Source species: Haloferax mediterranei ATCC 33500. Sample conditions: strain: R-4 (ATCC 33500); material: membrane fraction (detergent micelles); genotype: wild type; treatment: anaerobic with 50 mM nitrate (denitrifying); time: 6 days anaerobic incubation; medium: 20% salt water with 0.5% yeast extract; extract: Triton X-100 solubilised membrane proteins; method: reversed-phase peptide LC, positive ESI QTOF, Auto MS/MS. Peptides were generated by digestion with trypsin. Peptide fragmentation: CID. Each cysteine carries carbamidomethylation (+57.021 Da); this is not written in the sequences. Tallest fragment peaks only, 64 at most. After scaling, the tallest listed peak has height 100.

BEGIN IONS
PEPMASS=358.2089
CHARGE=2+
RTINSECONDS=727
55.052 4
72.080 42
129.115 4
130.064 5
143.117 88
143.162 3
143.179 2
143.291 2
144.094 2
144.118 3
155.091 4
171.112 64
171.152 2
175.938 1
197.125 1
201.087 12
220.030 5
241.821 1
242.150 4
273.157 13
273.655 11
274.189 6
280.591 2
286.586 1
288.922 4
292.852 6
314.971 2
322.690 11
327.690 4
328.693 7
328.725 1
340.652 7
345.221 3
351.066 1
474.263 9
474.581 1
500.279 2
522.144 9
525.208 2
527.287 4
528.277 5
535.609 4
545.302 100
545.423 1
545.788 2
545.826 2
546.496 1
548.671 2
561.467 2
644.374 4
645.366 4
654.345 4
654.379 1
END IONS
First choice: AVAEAVR, probability 90%
Chemical formula: C30H54N10O10 | Monoisotopic mass: 714.4024 Da | Mass error: +1.1 ppm | Bonds covered: 5 of 6 | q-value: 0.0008
Fragment assignments: y2 = 274.19, y3 = 345.22, y4 = 474.26, y5 = 545.30, y5 2+ = 273.16, y6 = 644.37, y6 2+ = 322.69, b2 = 171.11, b3 = 242.15, y5-H2O = 527.29, y5-NH3 = 528.28, a2 = 143.12, int AE = 201.09, imm(V) = 72.08, imm(R) = 129.12